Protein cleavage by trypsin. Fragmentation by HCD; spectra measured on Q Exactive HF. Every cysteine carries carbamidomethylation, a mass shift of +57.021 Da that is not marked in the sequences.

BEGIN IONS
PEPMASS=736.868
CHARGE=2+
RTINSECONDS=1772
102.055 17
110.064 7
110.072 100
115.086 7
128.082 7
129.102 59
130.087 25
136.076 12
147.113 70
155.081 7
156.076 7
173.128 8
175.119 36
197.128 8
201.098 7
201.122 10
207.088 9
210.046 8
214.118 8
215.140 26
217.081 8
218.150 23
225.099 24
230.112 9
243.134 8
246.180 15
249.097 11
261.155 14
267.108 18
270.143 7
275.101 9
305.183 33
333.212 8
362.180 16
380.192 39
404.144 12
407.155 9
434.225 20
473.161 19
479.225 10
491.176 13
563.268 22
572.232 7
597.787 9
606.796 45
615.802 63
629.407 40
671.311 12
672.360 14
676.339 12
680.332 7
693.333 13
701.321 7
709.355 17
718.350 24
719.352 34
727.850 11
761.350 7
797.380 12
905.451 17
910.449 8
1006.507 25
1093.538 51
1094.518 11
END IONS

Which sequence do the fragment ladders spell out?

The precursor appears at m/z 736.868 with charge 2+; its neutral mass is 1471.721 Da.

From the C-terminus, the y series, with water plus one proton (19.018) as its origin:
y1 147.113: +128.095 = K
y2 218.150: +71.037 = A
y3 305.183: +87.033 = S
y4 434.225: +129.042 = E
y5 563.268: +129.043 = E
y? 905.451: +342.183 = a mass that would fit R + W
y? 1006.507: +101.056 = T
y? 1093.538: +87.031 = S
Beyond the last y ion, up to the whole peptide (MH+): 379.19 = unidentified residues

b ions read from the N-terminal end; the starting point is a proton (1.007):
b2 243.134: +242.127 = a mass that would fit E + L/I, or K + N
b3 380.192: +137.058 = H
b? 797.380: +417.188 = unidentified residues

Between the cleavages of b 797.380 and y 905.451, by the precursor mass: 229.09 = a mass that would fit Q + T
Between the cleavages of b 797.380 and y 563.268, by the precursor mass: 113.09 = L/I

Putting the steps together: [242.127]HST[229.09]LEESAK. This is not a full sequence. Mass does not tell L from I, so L stands for either.

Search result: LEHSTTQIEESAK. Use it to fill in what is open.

The gap of 242.127 is LE, calculated 242.127.
The gap of 229.09 is TQ, calculated 229.106.
The peptide's calculated mass is 1471.715 Da.

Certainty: 0.99
Ion assignments: 102.055 = imm(E), 110.072 = imm(H), 129.102 = y1-H2O, 130.087 = y1-NH3, 147.113 = y1, 201.122 = y2-NH3, 207.088 = HS-H2O internal, 215.140 = a2, 217.081 = ES internal, 218.150 = y2, 225.099 = HS internal, 230.112 = TQ internal, 243.134 = b2, 249.097 = EH-H2O internal, 267.108 = EH internal, 305.183 = y3, 362.180 = b3-H2O, 380.192 = b3, 434.225 = y4, 563.268 = y5, 606.796 = y11-H2O 2+, 615.802 = y11 2+, 797.380 = b7, 905.451 = y8, 1006.507 = y9, 1093.538 = y10